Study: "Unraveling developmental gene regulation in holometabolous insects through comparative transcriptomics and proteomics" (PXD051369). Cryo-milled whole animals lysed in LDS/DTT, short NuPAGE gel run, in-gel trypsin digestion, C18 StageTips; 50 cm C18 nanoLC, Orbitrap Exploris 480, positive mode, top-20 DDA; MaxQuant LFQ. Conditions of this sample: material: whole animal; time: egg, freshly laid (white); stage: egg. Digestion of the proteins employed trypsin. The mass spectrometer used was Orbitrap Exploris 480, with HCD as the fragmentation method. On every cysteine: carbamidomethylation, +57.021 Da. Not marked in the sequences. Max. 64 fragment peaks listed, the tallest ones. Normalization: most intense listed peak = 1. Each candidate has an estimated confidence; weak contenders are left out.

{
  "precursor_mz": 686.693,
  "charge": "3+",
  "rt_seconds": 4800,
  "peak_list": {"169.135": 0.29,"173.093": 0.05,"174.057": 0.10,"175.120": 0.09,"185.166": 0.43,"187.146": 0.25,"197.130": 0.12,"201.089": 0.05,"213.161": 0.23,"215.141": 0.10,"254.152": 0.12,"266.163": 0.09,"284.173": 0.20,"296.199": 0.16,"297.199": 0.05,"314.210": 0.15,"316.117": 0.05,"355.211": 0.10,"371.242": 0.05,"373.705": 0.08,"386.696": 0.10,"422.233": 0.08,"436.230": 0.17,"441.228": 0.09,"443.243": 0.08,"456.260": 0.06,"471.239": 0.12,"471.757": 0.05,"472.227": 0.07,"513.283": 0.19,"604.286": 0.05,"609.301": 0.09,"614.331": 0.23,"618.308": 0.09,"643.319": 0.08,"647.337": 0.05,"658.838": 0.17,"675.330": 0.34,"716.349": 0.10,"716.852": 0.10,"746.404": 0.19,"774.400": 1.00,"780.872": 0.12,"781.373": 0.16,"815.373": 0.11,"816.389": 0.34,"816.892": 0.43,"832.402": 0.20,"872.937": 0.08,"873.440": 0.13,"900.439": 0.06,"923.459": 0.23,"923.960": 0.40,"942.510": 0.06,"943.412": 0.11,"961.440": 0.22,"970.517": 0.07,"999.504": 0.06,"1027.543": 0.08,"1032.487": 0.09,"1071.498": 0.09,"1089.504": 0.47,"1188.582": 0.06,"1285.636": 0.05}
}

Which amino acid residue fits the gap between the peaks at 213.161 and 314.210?
Measured gap 101.049 versus residue mass 101.048: a match to threonine (T).

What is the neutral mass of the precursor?
The m/z less the proton mass (1.00728), all multiplied by 3, is 2057.057 Da.

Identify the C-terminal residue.
Arginine, i.e. R.

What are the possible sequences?
1. VITIAEDVSGMPASCRPVR - very strong

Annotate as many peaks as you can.
y6 at 774.400, a2 at 185.166, y15 2+ isotope at 816.892, y17 2+ isotope at 923.960, y15 2+ at 816.389, y17 2+ at 923.459, b2 at 213.161, y12 2+ at 658.838, b3-H2O at 296.199, y14 2+ isotope at 781.373, b3 at 314.210, y16 2+ isotope at 873.440, y14 2+ at 780.872, y13 2+ isotope at 716.852, y13 2+ at 716.349, y1 at 175.120, y11 2+ at 609.301, y16 2+ at 872.937, y8 at 942.510, y3 at 371.242, int(AED) at 316.117, y8 2+ at 471.757

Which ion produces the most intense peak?
At m/z 774.400 the ion is y6, which denotes the last 6 residues (SCRPVR), charge 1+.

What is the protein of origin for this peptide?
1,4-alpha-glucan branching enzyme (A0A8R2GAR6), residues 392 to 410.

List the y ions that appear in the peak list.
y1, y3, y6, y8, y11, y12, y13, y14, y15, y16 and y17.